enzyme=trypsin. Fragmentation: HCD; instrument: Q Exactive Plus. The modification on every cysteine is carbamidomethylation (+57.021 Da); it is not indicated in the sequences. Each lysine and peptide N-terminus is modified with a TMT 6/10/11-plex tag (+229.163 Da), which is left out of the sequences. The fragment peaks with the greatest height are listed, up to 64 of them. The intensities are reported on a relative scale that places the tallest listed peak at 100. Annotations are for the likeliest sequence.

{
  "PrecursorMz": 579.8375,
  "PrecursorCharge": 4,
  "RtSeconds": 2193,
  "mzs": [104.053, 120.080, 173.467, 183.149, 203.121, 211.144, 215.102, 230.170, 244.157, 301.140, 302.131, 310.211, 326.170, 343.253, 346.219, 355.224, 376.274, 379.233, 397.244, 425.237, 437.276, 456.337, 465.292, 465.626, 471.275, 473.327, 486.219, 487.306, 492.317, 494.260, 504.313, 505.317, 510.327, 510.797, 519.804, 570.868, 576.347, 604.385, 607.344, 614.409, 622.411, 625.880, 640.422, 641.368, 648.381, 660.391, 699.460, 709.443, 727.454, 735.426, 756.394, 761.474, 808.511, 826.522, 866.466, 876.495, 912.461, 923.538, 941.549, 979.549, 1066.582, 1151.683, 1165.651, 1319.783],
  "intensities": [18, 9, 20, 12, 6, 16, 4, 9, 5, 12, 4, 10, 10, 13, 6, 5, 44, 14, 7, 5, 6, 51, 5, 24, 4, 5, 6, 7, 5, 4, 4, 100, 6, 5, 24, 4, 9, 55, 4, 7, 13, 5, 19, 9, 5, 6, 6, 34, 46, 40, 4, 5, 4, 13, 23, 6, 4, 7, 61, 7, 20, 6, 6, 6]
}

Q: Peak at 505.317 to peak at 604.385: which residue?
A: The step is 99.068; valine (V) has residue mass 99.068 and matches it.

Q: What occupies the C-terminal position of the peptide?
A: K (lysine).

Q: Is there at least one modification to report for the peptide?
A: No, none to report.

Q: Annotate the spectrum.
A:
104.053: M immonium
183.149: LP-28 internal
211.144: LP internal
215.102: VD internal
230.170: tag ion
244.157: y2-18^2+
310.211: PLV internal
326.170: DPL internal
343.253: b1
376.274: y1
397.244: PLVS internal
425.237: VDPL internal
456.337: b2
486.219: PSSVD internal
487.306: y2-18
505.317: y2
510.327: PLVSL internal
604.385: y3
622.411: b4-18
640.422: b4
641.368: PLVSLM internal
699.460: a5
709.443: b5-18
727.454: b5
735.426: y4
808.511: b6-18
826.522: b6
866.466: y5
923.538: b7-18
941.549: b7
979.549: y6
1066.582: y7
1151.683: b9
1165.651: y8
1319.783: b11-18

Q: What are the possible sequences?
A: ILPSSVDPLVSLMMVEK
Assignment confidence: very high, 99%

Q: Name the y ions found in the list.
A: y1, y2, y3, y4, y5, y6, y7 and y8.

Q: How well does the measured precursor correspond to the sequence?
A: Computed m/z 579.8385, giving -1.8 ppm error.